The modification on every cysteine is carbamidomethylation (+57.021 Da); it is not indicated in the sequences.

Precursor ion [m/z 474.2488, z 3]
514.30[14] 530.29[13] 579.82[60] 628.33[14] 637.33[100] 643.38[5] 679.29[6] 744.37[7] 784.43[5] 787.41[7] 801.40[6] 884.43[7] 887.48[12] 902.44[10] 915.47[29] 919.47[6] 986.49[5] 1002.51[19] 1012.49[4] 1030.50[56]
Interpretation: FDMERVLGTQPK
Posterior probability: 99%
Mods: none; Precursor mass error: +4.6 ppm; Explained intensity: 55%; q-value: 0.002; Neutral mass: 1419.725 Da; Residues whose order the peaks leave open: E4-R5, G8-K12
Fragment assignments: 530.29 y5, 643.38 y6, 514.30 y9^2, 579.82 y10^2, 637.33 y11^2, 679.29 b5, 628.33 y11-H2O^2

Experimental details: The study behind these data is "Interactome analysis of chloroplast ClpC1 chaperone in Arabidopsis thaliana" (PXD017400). The sample analysed here came from Arabidopsis thaliana. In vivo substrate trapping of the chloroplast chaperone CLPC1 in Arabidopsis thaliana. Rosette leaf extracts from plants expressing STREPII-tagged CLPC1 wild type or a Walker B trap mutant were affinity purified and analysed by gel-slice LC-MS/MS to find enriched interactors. Digested with trypsin. Instrument: Q Exactive.